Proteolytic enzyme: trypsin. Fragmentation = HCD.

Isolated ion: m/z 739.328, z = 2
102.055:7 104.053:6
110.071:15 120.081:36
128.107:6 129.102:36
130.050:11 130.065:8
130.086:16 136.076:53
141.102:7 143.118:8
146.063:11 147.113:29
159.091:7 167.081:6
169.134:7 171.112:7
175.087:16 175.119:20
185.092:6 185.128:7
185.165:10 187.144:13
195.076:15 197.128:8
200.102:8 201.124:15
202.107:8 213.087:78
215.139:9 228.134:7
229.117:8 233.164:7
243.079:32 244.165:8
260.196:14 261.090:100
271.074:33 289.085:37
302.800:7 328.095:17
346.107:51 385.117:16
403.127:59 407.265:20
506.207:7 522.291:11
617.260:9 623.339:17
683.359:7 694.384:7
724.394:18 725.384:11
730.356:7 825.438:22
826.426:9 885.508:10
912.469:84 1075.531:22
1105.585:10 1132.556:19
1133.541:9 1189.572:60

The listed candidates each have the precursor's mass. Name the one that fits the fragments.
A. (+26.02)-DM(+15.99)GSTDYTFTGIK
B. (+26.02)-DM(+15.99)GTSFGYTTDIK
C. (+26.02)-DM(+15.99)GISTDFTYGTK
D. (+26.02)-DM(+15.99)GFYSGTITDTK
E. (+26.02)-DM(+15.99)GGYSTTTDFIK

E, (+26.02)-DM(+15.99)GGYSTTTDFIK.

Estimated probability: 85%
Annotated peaks:
m/z 104.053: imm. M
m/z 120.081: imm. F
m/z 129.102: y1-H2O
m/z 130.086: y1-NH3
m/z 136.076: imm. Y
m/z 147.113: y1
m/z 260.196: y2
m/z 261.090: a2
m/z 271.074: b2-H2O
m/z 289.085: b2
m/z 328.095: b3-H2O
m/z 346.107: b3
m/z 385.117: b4-H2O
m/z 403.127: b4
m/z 407.265: y3
m/z 522.291: y4
m/z 623.339: y5
m/z 724.394: y6
m/z 825.438: y7
m/z 912.469: y8
m/z 1075.531: y9
m/z 1132.556: y10
m/z 1189.572: y11